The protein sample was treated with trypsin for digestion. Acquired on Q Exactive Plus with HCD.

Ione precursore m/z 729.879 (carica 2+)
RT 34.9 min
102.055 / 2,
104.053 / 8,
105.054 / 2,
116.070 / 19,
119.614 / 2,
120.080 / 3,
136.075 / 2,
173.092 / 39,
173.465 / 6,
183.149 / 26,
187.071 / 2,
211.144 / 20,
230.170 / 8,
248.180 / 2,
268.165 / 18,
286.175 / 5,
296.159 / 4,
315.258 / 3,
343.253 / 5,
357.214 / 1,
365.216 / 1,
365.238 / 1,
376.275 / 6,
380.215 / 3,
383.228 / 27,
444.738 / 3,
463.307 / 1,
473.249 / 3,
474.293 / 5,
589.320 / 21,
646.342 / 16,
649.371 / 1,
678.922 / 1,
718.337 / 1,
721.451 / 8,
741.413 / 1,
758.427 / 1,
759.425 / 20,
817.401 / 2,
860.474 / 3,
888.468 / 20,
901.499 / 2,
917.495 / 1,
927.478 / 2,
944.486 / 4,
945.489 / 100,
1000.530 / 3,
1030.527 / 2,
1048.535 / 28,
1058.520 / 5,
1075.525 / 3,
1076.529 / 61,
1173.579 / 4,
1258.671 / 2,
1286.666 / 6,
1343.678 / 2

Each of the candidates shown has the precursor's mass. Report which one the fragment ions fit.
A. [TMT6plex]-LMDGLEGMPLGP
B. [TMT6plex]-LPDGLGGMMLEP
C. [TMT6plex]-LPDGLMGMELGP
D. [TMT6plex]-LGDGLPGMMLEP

Result: A, [TMT6plex]-LMDGLEGMPLGP. b and y ion matches: 15 for A, 3 for B, 7 for C and 3 for D.

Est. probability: 0.99
Marked peaks: 116.070 -> y1, 173.092 -> y2, 286.175 -> y3, 383.228 -> y4, 343.253 -> b1, 474.293 -> b2, 589.320 -> b3, 646.342 -> b4, 759.425 -> b5, 888.468 -> b6, 945.489 -> b7, 1076.529 -> b8, 1173.579 -> b9, 1286.666 -> b10, 1343.678 -> b11, 268.165 -> y3-H2O, 365.216 -> y4-H2O, 741.413 -> b5-H2O, 927.478 -> b7-H2O, 1058.520 -> b8-H2O, 315.258 -> a1, 860.474 -> a6, 917.495 -> a7, 1048.535 -> a8, 1258.671 -> a10, 183.149 -> internal PL-CO, 187.071 -> internal EG, 211.144 -> internal PL, 102.055 -> immonium E, 104.053 -> immonium M, 230.170 -> tag ion